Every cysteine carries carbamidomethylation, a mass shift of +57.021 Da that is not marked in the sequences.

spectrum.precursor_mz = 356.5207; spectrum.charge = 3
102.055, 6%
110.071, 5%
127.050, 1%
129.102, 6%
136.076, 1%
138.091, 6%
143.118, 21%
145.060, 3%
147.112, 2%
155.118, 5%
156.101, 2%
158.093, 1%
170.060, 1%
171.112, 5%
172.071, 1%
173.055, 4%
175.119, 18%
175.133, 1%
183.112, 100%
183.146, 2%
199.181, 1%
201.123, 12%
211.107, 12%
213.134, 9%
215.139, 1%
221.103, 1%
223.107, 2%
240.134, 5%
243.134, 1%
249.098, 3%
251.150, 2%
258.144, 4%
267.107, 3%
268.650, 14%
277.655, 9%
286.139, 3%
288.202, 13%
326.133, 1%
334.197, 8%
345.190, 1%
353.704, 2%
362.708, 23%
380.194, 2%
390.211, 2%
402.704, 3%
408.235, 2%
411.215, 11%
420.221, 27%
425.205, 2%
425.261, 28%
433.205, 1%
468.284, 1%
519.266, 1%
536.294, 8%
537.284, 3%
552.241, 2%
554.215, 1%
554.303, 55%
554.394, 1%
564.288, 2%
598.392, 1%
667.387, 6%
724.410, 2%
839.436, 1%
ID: EVDGIEHIR
Est. probability: 99%
Modifications: none; Formula: C45H74N14O16; Calculated mass: 1066.5407 Da; Precursor mass error: -0.4 ppm; Share of listed intensity explained: 66%; Backbone bonds with an ion: 7 of 8; Order not fixed by the main ion series: E1-V2
Labelled peaks: 175.119 (y1+ +R) | 288.202 (y2+ +I) | 425.261 (y3+ +H) | 213.134 (y3++) | 554.303 (y4+ +E) | 277.655 (y4++) | 667.387 (y5+ +I) | 334.197 (y5++) | 724.410 (y6+ +G) | 362.708 (y6++) | 839.436 (y7+ +D) | 420.221 (y7++) | 158.093 (y1-NH3+) | 408.235 (y3-NH3+) | 536.294 (y4-H2O+) | 268.650 (y4-H2O++) | 353.704 (y6-H2O++) | 411.215 (y7-H2O++) | 211.107 (b2-H2O+) | 326.133 (b3-H2O+) | 102.055 (a1+) | 201.123 (a2+) | 143.118 (int GI-CO) | 145.060 (int DG-CO) | 171.112 (int GI) | 173.055 (int DG) | 215.139 (int IE-CO) | 243.134 (int IE) | 249.098 (int EH-H2O) | 251.150 (int HI) | 267.107 (int EH) | 286.139 (int DGI) | 380.194 (int IEH) | 110.071 (imm H)

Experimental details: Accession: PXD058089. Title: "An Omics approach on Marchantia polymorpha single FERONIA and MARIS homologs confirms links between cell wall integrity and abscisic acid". Origin (species): Marchantia polymorpha. The sample: run type: fraction series; material: thallus with rhizoids; pooled conditions: Tak-1, Tak-2, Mpfer-1, Mpmri-1; extract: strong cation exchange fractionation; fraction: SCX fraction 7. Proteins were proteolysed with trypsin. The measurements used Q Exactive Plus as the mass spectrometer and HCD for fragmentation.